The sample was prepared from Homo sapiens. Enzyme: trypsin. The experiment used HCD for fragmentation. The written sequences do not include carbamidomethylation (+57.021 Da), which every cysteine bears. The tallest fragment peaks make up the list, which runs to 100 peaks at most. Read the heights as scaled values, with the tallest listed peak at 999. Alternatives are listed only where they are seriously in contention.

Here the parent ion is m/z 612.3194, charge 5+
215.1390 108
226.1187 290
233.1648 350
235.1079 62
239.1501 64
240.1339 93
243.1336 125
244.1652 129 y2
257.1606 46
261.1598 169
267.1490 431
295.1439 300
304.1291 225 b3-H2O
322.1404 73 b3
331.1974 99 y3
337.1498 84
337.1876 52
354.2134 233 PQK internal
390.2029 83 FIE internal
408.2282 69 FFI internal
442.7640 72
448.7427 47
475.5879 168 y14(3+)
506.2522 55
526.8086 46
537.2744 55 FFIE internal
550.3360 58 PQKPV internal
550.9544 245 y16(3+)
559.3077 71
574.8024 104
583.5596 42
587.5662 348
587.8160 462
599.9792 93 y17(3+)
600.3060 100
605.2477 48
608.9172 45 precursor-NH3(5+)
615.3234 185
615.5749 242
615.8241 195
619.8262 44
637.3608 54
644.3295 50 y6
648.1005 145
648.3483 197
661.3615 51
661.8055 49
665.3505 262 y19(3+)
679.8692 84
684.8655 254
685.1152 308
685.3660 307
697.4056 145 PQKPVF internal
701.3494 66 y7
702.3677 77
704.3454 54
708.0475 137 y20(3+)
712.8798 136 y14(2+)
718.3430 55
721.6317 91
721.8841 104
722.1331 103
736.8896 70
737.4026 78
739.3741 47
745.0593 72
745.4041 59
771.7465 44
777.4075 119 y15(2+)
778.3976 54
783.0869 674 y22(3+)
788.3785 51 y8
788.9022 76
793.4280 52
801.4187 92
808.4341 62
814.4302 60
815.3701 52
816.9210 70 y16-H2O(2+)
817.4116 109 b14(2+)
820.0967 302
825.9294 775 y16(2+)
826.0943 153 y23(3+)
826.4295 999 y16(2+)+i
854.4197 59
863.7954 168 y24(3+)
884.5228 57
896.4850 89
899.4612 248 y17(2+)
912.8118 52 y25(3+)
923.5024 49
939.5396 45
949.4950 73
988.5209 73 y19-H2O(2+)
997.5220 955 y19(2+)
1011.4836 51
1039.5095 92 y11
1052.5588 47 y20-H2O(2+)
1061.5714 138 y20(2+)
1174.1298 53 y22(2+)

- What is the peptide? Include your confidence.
  SSFFIEPQKPVFPETRKPGPSGPSESPK (99%)

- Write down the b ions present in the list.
  b3 and b14.

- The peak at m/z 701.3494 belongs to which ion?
  m/z 701.3494 is y7: the last 7 residues (GPSESPK), charge 1+.